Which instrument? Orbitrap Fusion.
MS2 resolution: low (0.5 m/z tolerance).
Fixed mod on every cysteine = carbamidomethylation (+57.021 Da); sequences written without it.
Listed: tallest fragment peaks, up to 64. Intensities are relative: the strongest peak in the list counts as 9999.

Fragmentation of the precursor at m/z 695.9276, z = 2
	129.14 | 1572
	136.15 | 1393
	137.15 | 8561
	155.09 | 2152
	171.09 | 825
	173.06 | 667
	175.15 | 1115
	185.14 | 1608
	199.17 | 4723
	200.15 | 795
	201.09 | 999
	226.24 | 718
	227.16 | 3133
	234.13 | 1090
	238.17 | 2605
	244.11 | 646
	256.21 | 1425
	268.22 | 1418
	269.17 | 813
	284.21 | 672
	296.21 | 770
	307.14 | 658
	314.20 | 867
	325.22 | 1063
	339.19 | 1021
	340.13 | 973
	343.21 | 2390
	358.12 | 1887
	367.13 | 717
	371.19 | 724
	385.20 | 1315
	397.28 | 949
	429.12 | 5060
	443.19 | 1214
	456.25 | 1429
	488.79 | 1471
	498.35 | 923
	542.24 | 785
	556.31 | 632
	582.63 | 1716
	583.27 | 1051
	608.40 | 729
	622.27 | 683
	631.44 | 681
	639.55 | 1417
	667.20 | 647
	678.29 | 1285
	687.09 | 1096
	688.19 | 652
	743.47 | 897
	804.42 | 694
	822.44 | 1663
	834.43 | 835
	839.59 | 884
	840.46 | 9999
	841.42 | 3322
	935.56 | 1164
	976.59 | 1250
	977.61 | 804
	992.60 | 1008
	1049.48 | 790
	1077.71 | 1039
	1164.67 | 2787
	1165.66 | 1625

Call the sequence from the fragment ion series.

The neutral mass calculated from the precursor m/z 695.9276 and charge 2+ is 1389.841 Da.

Reading the y ions from the C-terminus, with water plus a proton (19.018) as the start:
y? 155.09: +136.07 = a gap, left open
y? 256.21: +101.12 = T
y? 343.21: +87.00 = S
y? 456.25: +113.04 = L/I
y? 743.47: +287.22 = a gap consistent with M + R, or T + W
y? 840.46: +96.99 = P
y? 976.59: +136.13 = a gap, left open
y? 1077.71: +101.12 = T
y? 1164.67: +86.96 = S
Last y -> MH+ (whole peptide): 226.18 = a gap consistent with E + P, or L/I + L/I

b series read N-terminus first; origin at a proton (1.007):
b2 227.16: +226.15 = a gap consistent with E + P, or L/I + L/I
b3 314.20: +87.04 = S
b? 822.44: +508.24 = a gap, left open
b? 935.56: +113.12 = L/I

Across the two ladders, b 822.44 to the complement of y 743.47: 174.05 = maybe S + S

That gives [226.15]ST[136.13]P[174.05]LLST[136.07]; these steps do not settle the rest. Mass does not tell L from I, so L stands for either.

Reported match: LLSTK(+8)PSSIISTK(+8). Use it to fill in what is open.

The gap of 226.15 is LL, calculated 226.168.
The gap of 136.13 is K(+8), calculated 136.109.
The gap of 174.05 is SS, calculated 174.064.
The gap of 136.07 is K(+8), calculated 136.109.
The peptide's calculated mass is 1389.841 Da.

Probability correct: 0.99
Marked peaks:
y8: 840.46
y1-H2O: 137.15
a2: 199.17
y8 13C: 841.42
b2: 227.16
y11: 1164.67
y2-H2O: 238.17
y3: 343.21
y1: 155.09
b8: 822.44
y11 13C: 1165.66
y9++: 488.79
y4: 456.25
y2: 256.21
y12++: 639.55
y9: 976.59
b9: 935.56
p-H2O++: 687.09
y3-H2O: 325.22
y10: 1077.71
b4-H2O: 397.28
y7: 743.47
b3: 314.20
y9 13C: 977.61
b3-H2O: 296.21
b8-H2O: 804.42
b6-NH3: 631.44